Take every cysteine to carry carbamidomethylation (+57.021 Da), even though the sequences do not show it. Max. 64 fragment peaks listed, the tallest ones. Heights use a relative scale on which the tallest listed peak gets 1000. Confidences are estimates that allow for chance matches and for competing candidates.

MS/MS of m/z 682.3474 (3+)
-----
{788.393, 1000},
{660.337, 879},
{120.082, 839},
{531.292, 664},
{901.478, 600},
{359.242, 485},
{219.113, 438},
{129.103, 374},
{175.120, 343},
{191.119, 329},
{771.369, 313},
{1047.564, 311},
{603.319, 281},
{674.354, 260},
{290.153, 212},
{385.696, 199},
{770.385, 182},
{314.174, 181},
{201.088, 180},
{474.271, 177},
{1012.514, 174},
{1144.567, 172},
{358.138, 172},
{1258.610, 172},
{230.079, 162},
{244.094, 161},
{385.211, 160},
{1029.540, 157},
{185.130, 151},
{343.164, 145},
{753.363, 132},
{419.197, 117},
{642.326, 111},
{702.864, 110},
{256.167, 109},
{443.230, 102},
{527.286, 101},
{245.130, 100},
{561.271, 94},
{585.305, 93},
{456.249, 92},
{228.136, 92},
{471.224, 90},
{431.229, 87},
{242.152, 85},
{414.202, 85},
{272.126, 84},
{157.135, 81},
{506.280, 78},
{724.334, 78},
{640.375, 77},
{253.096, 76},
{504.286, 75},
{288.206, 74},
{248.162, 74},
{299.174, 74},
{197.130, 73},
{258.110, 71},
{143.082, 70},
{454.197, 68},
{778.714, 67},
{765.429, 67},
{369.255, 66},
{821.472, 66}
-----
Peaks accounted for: 175.120 y1, 288.206 y2, 359.242 y3, 474.271 y4, 531.292 y5, 660.337 y6, 788.393 y7, 1029.540 y9, 1258.610 y11, 219.113 b2, 290.153 b3, 419.197 b4, 603.319 b6, 674.354 b7, 901.478 b9, 1144.567 b11, 642.326 y6-18, 770.385 y7-18, 771.369 y7-17, 385.696 y7-18^2+, 1012.514 y9-17, 585.305 b6-18, 191.119 a2, 143.082 int(AA), 157.135 int(LA-28), 185.130 int(LA), 201.088 int(AE), 228.136 int(LN), 230.079 int(ND), 242.152 int(QL), 244.094 int(DQ), 256.167 int(LAA), 258.110 int(QE), 272.126 int(AAE), 299.174 int(ALN), 314.174 int(AEL), 343.164 int(LND), 358.138 int(NDQ), 385.211 int(AAEL), 414.202 int(ALND), 471.224 int(LNDQ), 120.082 Imm-F
Putative peptide: FAAELAALNDQLQEGDALR [0.99]
Precursor mass error: -1.1 ppm
Share of listed intensity explained: 81%
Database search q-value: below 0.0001
Species: Trichoplusia ni
Observed mass: 2044.020 Da
Order not fixed by the main ion series: F1-A2, L5-A6

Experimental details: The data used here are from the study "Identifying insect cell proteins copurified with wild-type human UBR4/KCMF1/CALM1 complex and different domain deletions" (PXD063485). The origin of the sample is Trichoplusia ni. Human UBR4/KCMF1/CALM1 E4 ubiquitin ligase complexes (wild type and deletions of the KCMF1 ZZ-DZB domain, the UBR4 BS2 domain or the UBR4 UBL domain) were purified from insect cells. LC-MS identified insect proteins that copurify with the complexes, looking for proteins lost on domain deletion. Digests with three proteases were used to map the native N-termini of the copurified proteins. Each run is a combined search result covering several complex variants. Sample conditions: strain: High Five cells; material: purified recombinant human UBR4/KCMF1/CALM1 complex with copurified insect proteins; extract: HisTrap affinity and size-exclusion purification. The proteins underwent trypsin digestion. The instrument was Orbitrap Exploris 480, and the fragmentation method was HCD.